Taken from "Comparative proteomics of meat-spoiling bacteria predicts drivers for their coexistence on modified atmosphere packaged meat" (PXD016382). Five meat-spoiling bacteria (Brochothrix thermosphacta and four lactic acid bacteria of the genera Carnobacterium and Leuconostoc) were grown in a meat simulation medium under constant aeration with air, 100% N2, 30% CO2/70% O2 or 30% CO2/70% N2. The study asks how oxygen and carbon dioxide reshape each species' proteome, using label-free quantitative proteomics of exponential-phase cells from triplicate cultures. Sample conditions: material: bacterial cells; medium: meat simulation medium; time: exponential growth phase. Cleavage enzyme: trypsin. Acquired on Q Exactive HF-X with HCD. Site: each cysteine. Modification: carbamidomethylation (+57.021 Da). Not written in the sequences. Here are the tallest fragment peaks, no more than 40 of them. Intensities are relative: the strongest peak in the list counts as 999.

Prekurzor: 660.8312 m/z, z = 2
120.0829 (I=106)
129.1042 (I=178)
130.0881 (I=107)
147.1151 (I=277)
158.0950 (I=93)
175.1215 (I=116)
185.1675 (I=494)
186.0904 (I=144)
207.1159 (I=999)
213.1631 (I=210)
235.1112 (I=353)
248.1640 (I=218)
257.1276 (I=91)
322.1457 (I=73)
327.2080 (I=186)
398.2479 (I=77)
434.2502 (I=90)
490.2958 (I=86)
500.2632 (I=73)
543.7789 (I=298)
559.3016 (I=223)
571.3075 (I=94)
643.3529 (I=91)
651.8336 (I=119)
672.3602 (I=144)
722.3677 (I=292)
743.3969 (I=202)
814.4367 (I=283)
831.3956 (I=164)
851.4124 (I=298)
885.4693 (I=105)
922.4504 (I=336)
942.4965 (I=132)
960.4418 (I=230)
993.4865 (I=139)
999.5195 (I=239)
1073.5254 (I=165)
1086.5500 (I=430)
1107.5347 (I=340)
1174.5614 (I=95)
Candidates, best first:
* SFSGGAAATHMGVK (0.99)
Modified residues: none
Elemental formula: C56H89N17O18S
Observed mass: 1319.648 Da
Fragment matches:
120.0829 (I=106) "F immonium"
129.1042 (I=178) "y1-H2O"
130.0881 (I=107) "y1-NH3"
147.1151 (I=277) "y1"
158.0950 (I=93) "unknown"
175.1215 (I=116) "unknown"
185.1675 (I=494) "unknown"
186.0904 (I=144) "int GGA"
207.1159 (I=999) "a2"
213.1631 (I=210) "unknown"
235.1112 (I=353) "b2"
248.1640 (I=218) "unknown"
257.1276 (I=91) "int GGAA"
322.1457 (I=73) "b3"
327.2080 (I=186) "unknown"
398.2479 (I=77) "unknown"
434.2502 (I=90) "y4"
490.2958 (I=86) "unknown"
500.2632 (I=73) "y11²⁺"
543.7789 (I=298) "y12²⁺"
559.3016 (I=223) "unknown"
571.3075 (I=94) "y5"
643.3529 (I=91) "unknown"
651.8336 (I=119) "unknown"
672.3602 (I=144) "y6"
722.3677 (I=292) "unknown"
743.3969 (I=202) "y7"
814.4367 (I=283) "y8"
831.3956 (I=164) "unknown"
851.4124 (I=298) "unknown"
885.4693 (I=105) "y9"
922.4504 (I=336) "unknown"
942.4965 (I=132) "y10"
960.4418 (I=230) "unknown"
993.4865 (I=139) "unknown"
999.5195 (I=239) "y11"
1073.5254 (I=165) "unknown"
1086.5500 (I=430) "y12"
1107.5347 (I=340) "unknown"
1174.5614 (I=95) "unknown"
Probably mixed in: TRDLTEDELTK (2+, m/z 660.84): y2 248.16, y4 490.30, b7 831.40, b8 960.44, b9 1073.53